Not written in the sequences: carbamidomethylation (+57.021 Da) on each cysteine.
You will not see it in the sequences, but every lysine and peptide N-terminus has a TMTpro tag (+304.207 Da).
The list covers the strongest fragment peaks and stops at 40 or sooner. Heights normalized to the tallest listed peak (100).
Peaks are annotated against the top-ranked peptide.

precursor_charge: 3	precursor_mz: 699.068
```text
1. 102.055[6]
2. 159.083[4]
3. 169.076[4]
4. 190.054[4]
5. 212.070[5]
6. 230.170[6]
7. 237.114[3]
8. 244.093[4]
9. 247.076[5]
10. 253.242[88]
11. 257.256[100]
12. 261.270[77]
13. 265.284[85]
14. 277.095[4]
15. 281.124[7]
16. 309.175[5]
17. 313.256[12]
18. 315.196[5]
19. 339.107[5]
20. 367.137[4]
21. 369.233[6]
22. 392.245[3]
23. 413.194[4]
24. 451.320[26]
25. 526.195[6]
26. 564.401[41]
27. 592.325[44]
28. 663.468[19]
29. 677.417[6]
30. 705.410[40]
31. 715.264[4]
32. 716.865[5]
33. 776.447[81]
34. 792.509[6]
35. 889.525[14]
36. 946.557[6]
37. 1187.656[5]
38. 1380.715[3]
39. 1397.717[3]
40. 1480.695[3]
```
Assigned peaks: 102.055 imm E, 392.245 b_1, 451.320 y_1, 564.401 y_2, 592.325 b_3, 663.468 y_3, 677.417 a_4, 705.410 b_4, 776.447 b_5, 792.509 y_4, 889.525 b_6, 946.557 b_7
Possible sequences:
  SAELALGENNEVLK 99%
Elemental formula: C79[13C]14H157N19[15N]4O30 | Monoisotopic mass: 2094.1818 Da | Explained intensity: 39% | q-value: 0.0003 | Neutral mass: 2094.182 Da | Peptide ends: one end was not made by the enzyme | Residues the ladder does not order: A2-E3, E8-N10

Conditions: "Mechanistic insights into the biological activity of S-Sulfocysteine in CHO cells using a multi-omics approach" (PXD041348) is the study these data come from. Organism: Cricetulus griseus. Experimental condition: run type: fraction series; strain: CHO-K1 GS; material: cells; extract: tryptic peptides, high pH reversed-phase fraction; fraction: fraction 2. Digest: trypsin. The peptides were measured on timsTOF Pro.